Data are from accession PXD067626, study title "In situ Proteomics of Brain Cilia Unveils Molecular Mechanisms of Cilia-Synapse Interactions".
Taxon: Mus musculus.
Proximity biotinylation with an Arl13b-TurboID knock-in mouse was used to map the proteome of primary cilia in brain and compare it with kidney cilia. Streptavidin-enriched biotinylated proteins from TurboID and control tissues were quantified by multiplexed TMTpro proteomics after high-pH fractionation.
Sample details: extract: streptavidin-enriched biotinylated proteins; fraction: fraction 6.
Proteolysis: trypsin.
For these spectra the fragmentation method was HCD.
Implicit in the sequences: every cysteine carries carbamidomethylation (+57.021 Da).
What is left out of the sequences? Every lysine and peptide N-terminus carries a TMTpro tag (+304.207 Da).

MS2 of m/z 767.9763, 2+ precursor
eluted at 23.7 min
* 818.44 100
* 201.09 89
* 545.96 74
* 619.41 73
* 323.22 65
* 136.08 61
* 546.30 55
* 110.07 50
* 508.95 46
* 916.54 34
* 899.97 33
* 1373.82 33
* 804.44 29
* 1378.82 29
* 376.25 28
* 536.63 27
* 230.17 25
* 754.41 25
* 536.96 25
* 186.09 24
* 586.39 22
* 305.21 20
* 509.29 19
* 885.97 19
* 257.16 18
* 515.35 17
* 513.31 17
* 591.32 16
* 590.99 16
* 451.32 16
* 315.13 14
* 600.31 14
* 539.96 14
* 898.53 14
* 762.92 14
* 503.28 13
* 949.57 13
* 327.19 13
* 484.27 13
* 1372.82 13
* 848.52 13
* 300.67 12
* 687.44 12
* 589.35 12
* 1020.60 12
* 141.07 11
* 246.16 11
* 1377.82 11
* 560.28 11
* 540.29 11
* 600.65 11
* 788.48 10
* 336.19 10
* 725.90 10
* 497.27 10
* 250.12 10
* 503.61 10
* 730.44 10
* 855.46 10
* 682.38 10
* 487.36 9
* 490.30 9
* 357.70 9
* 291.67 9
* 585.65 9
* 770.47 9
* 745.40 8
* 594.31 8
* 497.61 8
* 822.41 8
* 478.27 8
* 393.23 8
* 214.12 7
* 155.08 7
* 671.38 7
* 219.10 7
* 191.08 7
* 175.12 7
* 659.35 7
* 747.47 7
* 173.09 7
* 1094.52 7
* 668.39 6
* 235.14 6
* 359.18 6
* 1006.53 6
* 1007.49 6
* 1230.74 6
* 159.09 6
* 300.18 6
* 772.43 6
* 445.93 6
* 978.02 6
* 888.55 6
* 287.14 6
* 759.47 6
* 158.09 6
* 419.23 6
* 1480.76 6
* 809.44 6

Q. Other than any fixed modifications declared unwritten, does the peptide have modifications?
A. The answer is no.

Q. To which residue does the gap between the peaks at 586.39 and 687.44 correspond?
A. Difference 101.05, in line with threonine (T) (residue mass 101.05).

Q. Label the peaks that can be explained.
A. {"451.32": "y1", "619.41": "y3", "747.47": "y4", "848.52": "y5", "949.57": "y6", "1020.60": "y7", "515.35": "b2", "586.39": "b3", "687.44": "b4", "788.48": "b5", "916.54": "b6", "730.44": "y4-NH3", "770.47": "b5-H2O", "898.53": "b6-H2O", "487.36": "a2", "888.55": "a6", "759.47": "precursor-NH3^2+", "305.21": "whole tag"}

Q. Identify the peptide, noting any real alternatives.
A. PLATTQPAK (99%)

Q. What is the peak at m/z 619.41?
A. The ion y3 gives the peak at m/z 619.41; it corresponds to the last 3 residues (PAK), charge 1+.

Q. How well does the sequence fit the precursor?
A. Calculation gives m/z 767.9761, hence an error of +0.3 ppm.